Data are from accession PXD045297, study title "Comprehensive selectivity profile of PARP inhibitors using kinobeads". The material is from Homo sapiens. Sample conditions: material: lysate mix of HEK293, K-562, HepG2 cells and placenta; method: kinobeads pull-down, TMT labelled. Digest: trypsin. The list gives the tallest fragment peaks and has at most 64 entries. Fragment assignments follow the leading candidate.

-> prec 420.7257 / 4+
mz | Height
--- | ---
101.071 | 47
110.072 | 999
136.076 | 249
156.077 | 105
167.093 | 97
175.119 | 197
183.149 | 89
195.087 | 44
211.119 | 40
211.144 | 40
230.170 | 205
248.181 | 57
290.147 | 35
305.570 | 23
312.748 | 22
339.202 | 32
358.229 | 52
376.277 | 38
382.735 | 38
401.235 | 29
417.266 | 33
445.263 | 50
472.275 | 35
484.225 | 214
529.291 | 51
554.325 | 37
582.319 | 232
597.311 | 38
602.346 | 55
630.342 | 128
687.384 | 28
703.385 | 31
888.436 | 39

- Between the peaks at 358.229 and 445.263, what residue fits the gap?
  The gap is 87.034, which matches serine (S), residue mass 87.032.

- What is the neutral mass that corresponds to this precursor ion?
  Multiplying (m/z − 1.00728) by 4 gives a neutral mass of 1678.874 Da.

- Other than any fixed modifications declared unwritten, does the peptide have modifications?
  The answer is yes: a TMT 6/10/11-plex tag on the N-terminus.

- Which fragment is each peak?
  175.119: y(1) +R
290.147: y(2) +D
484.225: y(4) +GH
597.311: y(5) +I
888.436: y(7) +QY
358.229: b(1) +[TMT6plex]-Q
445.263: b(2) +S
582.319: b(3) +H
417.266: a(2)
554.325: a(3)
167.093: internal GH-CO
183.149: internal PL-CO
195.087: internal GH
211.144: internal PL
339.202: internal PLQ
101.071: Imm-Q
110.072: Imm-H
136.076: Imm-Y
230.170: tag ion

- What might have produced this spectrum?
  1. [TMT6plex]-QSHPLQYIGHDR (confidence 99%)

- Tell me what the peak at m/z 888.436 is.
  Ion y(7) is the peak at m/z 888.436: the last 7 residues (QYIGHDR), charge 1+.

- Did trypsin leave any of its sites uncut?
  No missed cleavages.